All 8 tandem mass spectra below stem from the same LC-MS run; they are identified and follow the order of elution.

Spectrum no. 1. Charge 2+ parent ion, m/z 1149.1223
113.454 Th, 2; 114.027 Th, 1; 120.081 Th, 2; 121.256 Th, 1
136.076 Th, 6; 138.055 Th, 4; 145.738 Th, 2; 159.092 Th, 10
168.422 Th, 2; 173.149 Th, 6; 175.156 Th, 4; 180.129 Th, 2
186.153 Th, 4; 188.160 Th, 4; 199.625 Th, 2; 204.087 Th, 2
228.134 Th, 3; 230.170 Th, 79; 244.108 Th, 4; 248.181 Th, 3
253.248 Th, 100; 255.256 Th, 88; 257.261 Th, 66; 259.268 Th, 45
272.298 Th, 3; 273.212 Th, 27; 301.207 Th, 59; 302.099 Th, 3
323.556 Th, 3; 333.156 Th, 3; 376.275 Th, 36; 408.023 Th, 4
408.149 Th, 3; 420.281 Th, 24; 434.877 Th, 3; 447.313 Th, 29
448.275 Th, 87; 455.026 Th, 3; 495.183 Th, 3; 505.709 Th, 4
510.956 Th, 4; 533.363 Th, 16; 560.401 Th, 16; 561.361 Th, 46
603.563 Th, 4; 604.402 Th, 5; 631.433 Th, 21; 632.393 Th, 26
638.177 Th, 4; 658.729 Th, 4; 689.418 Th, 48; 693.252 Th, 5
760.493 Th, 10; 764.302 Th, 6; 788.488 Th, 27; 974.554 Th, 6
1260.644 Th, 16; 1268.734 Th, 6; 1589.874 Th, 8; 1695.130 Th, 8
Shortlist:
  [TMT6plex]-AFIAGVADDNGYGWAIAK[TMT6plex] (very high, 99%)
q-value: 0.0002 | Neutral mass: 2296.230 Da
Fragment annotation:
- 120.081: Imm-F
- 136.076: Imm-Y
- 159.092: Imm-W
- 228.134: int. AGV
- 230.170: tag ion
- 244.108: int. GW
- 273.212: a1
- 301.207: b1
- 302.099: int. ADD
- 376.275: y1
- 420.281: a2
- 447.313: y2
- 448.275: b2
- 533.363: a3
- 560.401: y3
- 561.361: b3
- 604.402: a4
- 631.433: y4
- 632.393: b4
- 689.418: b5
- 760.493: a6
- 788.488: b6
- 974.554: b8
- 1260.644: b11

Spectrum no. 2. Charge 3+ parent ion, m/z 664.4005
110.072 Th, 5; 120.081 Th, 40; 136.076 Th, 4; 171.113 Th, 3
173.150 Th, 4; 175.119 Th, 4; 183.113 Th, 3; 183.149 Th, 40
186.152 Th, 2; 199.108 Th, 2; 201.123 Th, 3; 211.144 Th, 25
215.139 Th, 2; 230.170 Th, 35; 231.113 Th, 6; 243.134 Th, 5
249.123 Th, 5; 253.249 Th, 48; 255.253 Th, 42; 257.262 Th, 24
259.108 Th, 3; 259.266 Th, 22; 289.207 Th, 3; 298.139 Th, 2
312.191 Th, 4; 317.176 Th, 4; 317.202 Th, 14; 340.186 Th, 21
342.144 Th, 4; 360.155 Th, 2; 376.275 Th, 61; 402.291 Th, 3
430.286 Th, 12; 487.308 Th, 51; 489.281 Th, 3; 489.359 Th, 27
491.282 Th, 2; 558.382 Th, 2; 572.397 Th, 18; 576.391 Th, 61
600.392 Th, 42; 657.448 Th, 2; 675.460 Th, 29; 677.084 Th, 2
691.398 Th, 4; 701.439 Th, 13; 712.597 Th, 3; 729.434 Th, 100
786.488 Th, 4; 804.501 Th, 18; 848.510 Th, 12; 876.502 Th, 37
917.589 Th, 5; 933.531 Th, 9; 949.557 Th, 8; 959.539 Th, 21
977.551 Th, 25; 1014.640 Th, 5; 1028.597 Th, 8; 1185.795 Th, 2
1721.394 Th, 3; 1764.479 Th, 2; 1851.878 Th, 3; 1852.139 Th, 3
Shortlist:
  [TMT6plex]-SLGIEFTPLEVSLK[TMT6plex] (very high, 99%)
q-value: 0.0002 | Neutral mass: 1990.180 Da
Fragment annotation:
- 120.081: Imm-F
- 171.113: int. LG
- 183.113: int. SL-H2O
- 183.149: int. PL-CO
- 199.108: int. TP
- 201.123: int. SL
- 211.144: int. PL
- 215.139: int. IE-CO
- 230.170: tag ion
- 231.113: int. FT-H2O
- 243.134: int. IE
- 249.123: int. FT
- 289.207: a1
- 312.191: int. TPL
- 317.202: b1
- 340.186: int. PLE
- 376.275: y1
- 402.291: a2
- 430.286: b2
- 487.308: b3
- 489.359: y2
- 558.382: y3-H2O
- 572.397: a4
- 576.391: y3
- 600.392: b4
- 657.448: y4-H2O
- 675.460: y4
- 701.439: a5
- 729.434: b5
- 786.488: y5-H2O
- 804.501: y5
- 848.510: a6
- 876.502: b6
- 917.589: y6
- 949.557: a7
- 959.539: b7-H2O
- 977.551: b7
- 1014.640: y7

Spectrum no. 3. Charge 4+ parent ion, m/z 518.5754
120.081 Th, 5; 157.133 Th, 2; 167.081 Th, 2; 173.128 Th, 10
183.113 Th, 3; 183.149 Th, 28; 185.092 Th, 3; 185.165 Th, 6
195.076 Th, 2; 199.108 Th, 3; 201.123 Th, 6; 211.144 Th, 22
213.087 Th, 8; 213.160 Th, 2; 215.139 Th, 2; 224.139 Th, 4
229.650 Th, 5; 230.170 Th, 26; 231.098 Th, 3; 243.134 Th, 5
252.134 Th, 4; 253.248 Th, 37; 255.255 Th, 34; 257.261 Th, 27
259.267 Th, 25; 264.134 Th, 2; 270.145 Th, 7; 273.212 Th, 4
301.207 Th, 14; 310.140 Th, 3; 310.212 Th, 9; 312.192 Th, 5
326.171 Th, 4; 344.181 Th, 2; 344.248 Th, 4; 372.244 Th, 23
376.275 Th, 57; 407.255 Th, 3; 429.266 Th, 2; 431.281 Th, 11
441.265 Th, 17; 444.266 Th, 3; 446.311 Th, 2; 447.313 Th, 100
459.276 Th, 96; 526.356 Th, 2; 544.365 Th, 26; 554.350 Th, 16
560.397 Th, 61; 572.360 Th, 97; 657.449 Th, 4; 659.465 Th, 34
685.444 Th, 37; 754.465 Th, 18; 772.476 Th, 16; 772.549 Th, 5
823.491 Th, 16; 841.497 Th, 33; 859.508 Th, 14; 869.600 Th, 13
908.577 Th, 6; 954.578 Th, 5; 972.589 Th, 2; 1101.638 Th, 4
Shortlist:
  [TMT6plex]-AASILSSLETPIVLAK[TMT6plex] (very high, 99%)
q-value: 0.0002 | Protein's organism: Pisum sativum | Neutral mass: 2070.272 Da
Fragment annotation:
- 173.128: int. SI-CO
- 183.113: int. SI-H2O
- 183.149: int. PI-CO
- 185.165: int. IV-CO
- 199.108: int. TP
- 201.123: int. SI
- 211.144: int. PI
- 213.087: int. ET-H2O
- 213.160: int. IV
- 215.139: int. LE-CO
- 230.170: tag ion
- 231.098: int. ET
- 243.134: int. LE
- 273.212: a1
- 301.207: b1
- 310.212: int. PIV
- 312.192: int. TPI
- 326.171: int. LET-H2O
- 344.181: int. LET
- 344.248: a2
- 372.244: b2
- 376.275: y1
- 431.281: a3
- 441.265: b3-H2O
- 447.313: y2
- 459.276: b3
- 544.365: a4
- 554.350: b4-H2O
- 560.397: y3
- 572.360: b4
- 657.449: a5
- 659.465: y4
- 685.444: b5
- 754.465: b6-H2O
- 772.476: b6
- 772.549: y5
- 841.497: b7-H2O
- 859.508: b7
- 869.600: y6
- 954.578: b8-H2O
- 972.589: b8
- 1101.638: b9

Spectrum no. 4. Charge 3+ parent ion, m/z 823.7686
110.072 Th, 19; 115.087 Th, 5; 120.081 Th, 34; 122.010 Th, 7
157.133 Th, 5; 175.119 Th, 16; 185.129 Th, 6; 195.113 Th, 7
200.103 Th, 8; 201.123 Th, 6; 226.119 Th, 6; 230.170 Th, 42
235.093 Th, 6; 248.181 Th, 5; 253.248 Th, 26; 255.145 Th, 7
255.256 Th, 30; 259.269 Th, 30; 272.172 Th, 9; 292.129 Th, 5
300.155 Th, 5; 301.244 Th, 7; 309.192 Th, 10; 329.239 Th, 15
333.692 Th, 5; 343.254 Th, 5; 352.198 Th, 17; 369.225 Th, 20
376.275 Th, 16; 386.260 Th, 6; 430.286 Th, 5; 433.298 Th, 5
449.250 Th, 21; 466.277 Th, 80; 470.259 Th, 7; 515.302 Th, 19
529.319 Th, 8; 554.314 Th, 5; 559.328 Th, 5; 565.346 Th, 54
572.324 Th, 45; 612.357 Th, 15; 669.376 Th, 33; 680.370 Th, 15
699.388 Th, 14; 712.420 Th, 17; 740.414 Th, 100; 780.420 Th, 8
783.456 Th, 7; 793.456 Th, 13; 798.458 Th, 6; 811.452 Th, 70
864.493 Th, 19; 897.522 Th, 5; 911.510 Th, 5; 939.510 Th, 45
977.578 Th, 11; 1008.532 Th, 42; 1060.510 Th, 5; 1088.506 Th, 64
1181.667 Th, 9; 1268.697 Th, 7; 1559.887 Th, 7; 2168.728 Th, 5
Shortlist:
  [+229.1629]-VGEGPAAQC[+45.9877]ISGFIALDVPPPR (high, 90%)
Protein's organism: Pisum sativum | Neutral mass: 2468.284 Da
Fragment annotation:
- 120.081: Imm-F
- 157.133: int. IA-CO
- 175.119: y1
- 185.129: int. IA
- 195.113: int. PP
- 200.103: int. AQ
- 201.123: int. IS
- 226.119: int. GPA
- 230.170: tag ion
- 255.145: y2-NH3
- 272.172: y2
- 292.129: int. SGF
- 300.155: int. ALD
- 301.244: a1
- 329.239: b1
- 352.198: y3-NH3
- 369.225: y3
- 386.260: b2
- 449.250: y4-NH3
- 466.277: y4
- 515.302: b3
- 554.314: b4-H2O
- 565.346: y5
- 572.324: b4
- 669.376: b5
- 680.370: y6
- 712.420: a6
- 740.414: b6
- 783.456: a7
- 793.456: y7
- 811.452: b7
- 864.493: y8
- 911.510: a8
- 939.510: b8
- 977.578: y9
- 1060.510: a9
- 1088.506: b9
- 1181.667: y11
- 1268.697: y12

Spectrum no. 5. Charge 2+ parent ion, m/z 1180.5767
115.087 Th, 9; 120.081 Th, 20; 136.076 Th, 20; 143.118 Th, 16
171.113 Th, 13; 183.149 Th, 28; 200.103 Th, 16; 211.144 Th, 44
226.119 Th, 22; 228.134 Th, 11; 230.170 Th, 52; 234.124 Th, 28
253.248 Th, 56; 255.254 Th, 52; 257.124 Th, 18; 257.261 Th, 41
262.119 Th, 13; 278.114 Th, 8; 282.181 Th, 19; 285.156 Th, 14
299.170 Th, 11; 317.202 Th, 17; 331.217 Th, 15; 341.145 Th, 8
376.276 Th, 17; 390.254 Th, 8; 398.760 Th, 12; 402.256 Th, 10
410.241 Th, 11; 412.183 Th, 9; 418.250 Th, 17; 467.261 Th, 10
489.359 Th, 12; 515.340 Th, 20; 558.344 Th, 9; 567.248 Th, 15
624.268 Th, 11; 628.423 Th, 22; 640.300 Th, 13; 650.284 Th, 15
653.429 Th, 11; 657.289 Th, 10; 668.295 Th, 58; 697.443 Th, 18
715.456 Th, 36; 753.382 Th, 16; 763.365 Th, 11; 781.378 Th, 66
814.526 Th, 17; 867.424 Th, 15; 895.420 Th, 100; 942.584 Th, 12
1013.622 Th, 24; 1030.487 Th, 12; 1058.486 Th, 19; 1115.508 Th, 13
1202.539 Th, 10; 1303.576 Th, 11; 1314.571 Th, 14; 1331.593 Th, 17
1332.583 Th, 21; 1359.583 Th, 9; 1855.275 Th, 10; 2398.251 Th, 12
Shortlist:
  [+229.1629]-STC[+45.9877]TINYGSELPLAQGINFG (high, 90%)
Neutral mass: 2359.139 Da
Fragment annotation:
- 120.081: Imm-F
- 136.076: Imm-Y
- 230.170: tag ion
- 257.124: int. AQG
- 282.181: int. PLA
- 285.156: int. GIN
- 299.170: int. QGI
- 317.202: b1
- 390.254: a2
- 410.241: int. PLAQ
- 418.250: b2
- 467.261: int. PLAQG
- 567.248: b3
- 640.300: a4
- 650.284: b4-H2O
- 668.295: b4
- 753.382: a5
- 763.365: b5-H2O
- 781.378: b5
- 867.424: a6
- 895.420: b6
- 1030.487: a7
- 1058.486: b7
- 1115.508: b8
- 1202.539: b9
- 1331.593: b10

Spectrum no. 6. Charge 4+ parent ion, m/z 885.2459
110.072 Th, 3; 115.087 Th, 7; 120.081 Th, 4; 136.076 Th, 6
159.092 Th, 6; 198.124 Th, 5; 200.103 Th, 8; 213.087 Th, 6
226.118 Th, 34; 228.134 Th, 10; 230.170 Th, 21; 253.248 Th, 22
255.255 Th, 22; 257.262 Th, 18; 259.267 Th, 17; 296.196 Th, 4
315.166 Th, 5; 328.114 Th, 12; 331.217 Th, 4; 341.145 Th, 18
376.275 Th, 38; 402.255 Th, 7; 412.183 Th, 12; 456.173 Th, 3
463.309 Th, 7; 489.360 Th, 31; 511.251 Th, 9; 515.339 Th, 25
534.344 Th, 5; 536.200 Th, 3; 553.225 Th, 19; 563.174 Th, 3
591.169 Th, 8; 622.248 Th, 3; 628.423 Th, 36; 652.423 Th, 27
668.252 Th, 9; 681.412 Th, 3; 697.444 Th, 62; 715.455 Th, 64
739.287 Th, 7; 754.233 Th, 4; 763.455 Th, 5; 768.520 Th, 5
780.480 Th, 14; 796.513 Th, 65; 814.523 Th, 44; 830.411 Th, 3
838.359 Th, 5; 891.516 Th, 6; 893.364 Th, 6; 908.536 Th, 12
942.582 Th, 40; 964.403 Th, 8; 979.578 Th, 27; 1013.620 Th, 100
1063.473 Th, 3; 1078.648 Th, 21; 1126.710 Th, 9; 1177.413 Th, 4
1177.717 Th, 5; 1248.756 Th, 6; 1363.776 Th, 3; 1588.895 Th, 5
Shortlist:
  [TMT6plex]-TALLSVQALLSAPQPDDPQDAVVAQQYLK[TMT6plex] (very high, 99%)
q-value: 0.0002 | Protein's organism: Pisum sativum | Neutral mass: 3536.954 Da
Fragment annotation:
- 136.076: Imm-Y
- 198.124: int. PQ-CO
- 200.103: int. QA
- 213.087: int. PD
- 226.118: int. PQ
- 228.134: int. VQ
- 230.170: tag ion
- 315.166: int. SVQ
- 328.114: int. PDD
- 331.217: b1
- 341.145: int. QPD
- 376.275: y1
- 402.255: b2
- 412.183: int. PQDA
- 456.173: int. QPDD
- 489.360: y2
- 511.251: int. PQDAV
- 515.339: b3
- 553.225: int. PQPDD
- 628.423: b4
- 652.423: y3
- 668.252: int. PDDPQD
- 697.444: b5-H2O
- 715.455: b5
- 763.455: y4-NH3
- 780.480: y4
- 796.513: b6-H2O
- 814.523: b6
- 891.516: y5-NH3
- 908.536: y5
- 942.582: b7
- 979.578: y6
- 1013.620: b8
- 1078.648: y7
- 1126.710: b9
- 1177.717: y8
- 1248.756: y9
- 1363.776: y10
- 1588.895: y12

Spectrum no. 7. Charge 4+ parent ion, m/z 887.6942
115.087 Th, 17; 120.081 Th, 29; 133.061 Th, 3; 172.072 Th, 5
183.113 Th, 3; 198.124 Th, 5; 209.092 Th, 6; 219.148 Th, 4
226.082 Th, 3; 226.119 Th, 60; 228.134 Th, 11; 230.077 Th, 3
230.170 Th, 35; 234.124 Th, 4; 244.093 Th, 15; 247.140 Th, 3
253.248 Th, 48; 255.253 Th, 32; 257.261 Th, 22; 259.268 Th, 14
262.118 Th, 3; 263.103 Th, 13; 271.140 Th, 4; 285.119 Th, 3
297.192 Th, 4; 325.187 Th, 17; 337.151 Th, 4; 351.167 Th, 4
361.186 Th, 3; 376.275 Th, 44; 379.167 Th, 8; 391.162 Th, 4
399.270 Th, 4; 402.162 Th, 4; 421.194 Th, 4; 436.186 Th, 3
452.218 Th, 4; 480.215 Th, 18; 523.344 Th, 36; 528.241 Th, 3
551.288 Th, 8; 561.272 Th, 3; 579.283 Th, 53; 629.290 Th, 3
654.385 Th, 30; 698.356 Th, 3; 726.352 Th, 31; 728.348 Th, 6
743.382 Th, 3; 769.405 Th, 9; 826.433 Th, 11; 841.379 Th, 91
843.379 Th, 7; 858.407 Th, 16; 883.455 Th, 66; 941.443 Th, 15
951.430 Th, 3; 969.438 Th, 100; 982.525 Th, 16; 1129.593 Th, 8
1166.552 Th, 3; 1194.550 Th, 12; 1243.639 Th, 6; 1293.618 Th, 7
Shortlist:
  [+229.1629]-C[+45.9877]TVFDQPQVVGNLTGNENLNFVGGDMFK[+229.1629] (high, 90%)
Neutral mass: 3546.748 Da
Fragment annotation:
- 120.081: Imm-F
- 172.072: int. GN
- 198.124: int. QP-CO
- 226.119: int. QP
- 228.134: int. QV
- 230.077: int. GGD
- 230.170: tag ion
- 234.124: int. NF-CO
- 244.093: int. DQ
- 262.118: int. NF
- 263.103: int. FD
- 271.140: int. VGN
- 325.187: int. PQV
- 361.186: int. NFV
- 376.275: y1
- 379.167: b1
- 391.162: int. FDQ
- 402.162: int. TGNE
- 452.218: a2
- 480.215: b2
- 523.344: y2
- 551.288: a3
- 561.272: b3-H2O
- 579.283: b3
- 654.385: y3
- 698.356: a4
- 726.352: b4
- 769.405: y4
- 826.433: y5
- 841.379: b5
- 883.455: y6
- 941.443: a6
- 951.430: b6-H2O
- 969.438: b6
- 982.525: y7
- 1129.593: y8
- 1166.552: a8
- 1194.550: b8
- 1243.639: y9
- 1293.618: b9

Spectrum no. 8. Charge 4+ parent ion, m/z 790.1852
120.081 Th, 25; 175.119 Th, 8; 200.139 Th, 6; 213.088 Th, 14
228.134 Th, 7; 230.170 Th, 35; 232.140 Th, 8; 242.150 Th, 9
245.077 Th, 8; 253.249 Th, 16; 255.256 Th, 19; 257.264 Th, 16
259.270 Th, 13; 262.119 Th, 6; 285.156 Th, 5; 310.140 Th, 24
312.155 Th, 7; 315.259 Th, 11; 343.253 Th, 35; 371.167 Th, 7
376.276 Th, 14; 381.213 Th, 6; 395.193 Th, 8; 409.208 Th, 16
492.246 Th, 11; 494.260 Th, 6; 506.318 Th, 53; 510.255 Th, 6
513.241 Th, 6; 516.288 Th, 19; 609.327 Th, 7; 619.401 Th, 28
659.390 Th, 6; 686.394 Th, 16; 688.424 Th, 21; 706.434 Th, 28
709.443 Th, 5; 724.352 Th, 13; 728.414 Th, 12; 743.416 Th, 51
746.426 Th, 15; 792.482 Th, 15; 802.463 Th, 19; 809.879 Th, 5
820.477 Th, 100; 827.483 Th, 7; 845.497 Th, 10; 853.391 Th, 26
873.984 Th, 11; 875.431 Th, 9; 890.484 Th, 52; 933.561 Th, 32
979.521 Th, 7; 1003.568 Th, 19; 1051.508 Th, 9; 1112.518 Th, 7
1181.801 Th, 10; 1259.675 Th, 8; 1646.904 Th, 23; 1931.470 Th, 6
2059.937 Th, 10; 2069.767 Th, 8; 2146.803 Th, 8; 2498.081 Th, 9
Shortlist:
  [TMT6plex]-IYISNLPPDVTVDELQQLFGGIGQVGR (very high, 99%)
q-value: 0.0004 | Protein's organism: Pisum sativum | Neutral mass: 3156.712 Da
Fragment annotation:
- 120.081: Imm-F
- 175.119: y1
- 200.139: int. NL-CO
- 213.088: int. PD
- 228.134: int. NL
- 230.170: tag ion
- 232.140: y2
- 242.150: int. LQ
- 245.077: int. DE
- 262.119: int. FGG
- 285.156: int. GQV
- 310.140: int. PPD
- 312.155: int. PDV
- 315.259: a1
- 343.253: b1
- 409.208: int. PPDV
- 506.318: b2
- 510.255: int. PPDVT
- 516.288: y5
- 609.327: int. PPDVTV
- 619.401: b3
- 686.394: y7
- 688.424: b4-H2O
- 706.434: b4
- 743.416: y8
- 792.482: a5
- 802.463: b5-H2O
- 820.477: b5
- 890.484: y9
- 933.561: b6
- 1003.568: y10
- 1259.675: y12

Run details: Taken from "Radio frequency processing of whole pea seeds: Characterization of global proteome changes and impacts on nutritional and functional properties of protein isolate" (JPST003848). Species of origin: Lathyrus oleraceus subsp. oleraceus. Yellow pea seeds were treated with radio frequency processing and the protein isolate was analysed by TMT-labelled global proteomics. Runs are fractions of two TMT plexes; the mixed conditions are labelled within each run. The sample: material: seed protein isolate. Protease used: trypsin. The instrument was Q Exactive.